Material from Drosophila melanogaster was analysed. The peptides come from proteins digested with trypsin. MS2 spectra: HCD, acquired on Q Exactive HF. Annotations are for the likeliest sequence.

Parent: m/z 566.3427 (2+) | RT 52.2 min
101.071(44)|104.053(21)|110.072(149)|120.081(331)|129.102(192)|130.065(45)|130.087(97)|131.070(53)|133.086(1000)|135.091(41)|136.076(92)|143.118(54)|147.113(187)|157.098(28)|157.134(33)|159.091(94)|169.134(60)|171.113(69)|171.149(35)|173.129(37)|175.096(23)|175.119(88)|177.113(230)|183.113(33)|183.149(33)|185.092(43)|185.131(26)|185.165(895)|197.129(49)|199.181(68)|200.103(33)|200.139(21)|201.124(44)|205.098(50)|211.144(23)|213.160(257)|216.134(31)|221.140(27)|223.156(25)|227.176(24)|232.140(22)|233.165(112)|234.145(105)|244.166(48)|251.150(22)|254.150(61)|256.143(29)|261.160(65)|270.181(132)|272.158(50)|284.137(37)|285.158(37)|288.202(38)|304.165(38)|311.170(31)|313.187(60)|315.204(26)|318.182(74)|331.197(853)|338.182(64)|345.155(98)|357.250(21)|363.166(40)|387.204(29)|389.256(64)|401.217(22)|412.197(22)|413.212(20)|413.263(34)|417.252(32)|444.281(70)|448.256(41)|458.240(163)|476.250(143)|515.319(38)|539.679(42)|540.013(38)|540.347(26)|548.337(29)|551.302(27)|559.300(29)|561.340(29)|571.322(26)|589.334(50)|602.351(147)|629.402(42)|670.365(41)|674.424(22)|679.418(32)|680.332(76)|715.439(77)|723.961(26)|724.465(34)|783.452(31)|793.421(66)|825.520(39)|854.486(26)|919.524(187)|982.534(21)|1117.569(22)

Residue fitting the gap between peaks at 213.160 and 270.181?
A gap of 57.021 fits glycine (G), residue mass 57.021.

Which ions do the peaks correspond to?
* 147.113 = y1 +K
* 234.145 = y2 +S
* 331.197 = y3 +P
* 444.281 = y4 +I
* 515.319 = y5 +A
* 602.351 = y6 +S
* 715.439 = y7 +I
* 919.524 = y9 +GF
* 213.160 = b2 +LV
* 270.181 = b3 +G
* 417.252 = b4 +F
* 129.102 = y1-H2O
* 130.087 = y1-NH3
* 216.134 = y2-H2O
* 313.187 = y3-H2O
* 185.165 = a2
* 389.256 = a4
* 157.098 = int VG
* 173.129 = int IS-CO
* 183.113 = int IS-H2O
* 183.149 = int IP-CO
* 185.092 = int PS
* 201.124 = int IS
* 205.098 = int GF
* 211.144 = int IP
* 233.165 = int FI-CO
* 254.150 = int ISA-H2O
* 261.160 = int FI
* 272.158 = int ISA
* 304.165 = int VGF
* 318.182 = int GFI
* 120.081 = imm. F

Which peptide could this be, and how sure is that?
LVGFISAIPSK
Certainty: 99%

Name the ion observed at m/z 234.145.
The peak at m/z 234.145 is assigned to y2, which represents the last 2 residues (SK), charge 1+.

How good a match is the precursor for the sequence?
Error in ppm: +0.8 (calculated m/z 566.3422).

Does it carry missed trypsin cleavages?
The peptide contains none.

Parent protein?
Glycylpeptide N-tetradecanoyltransferase (Nmt, O61613), residues 198 to 208.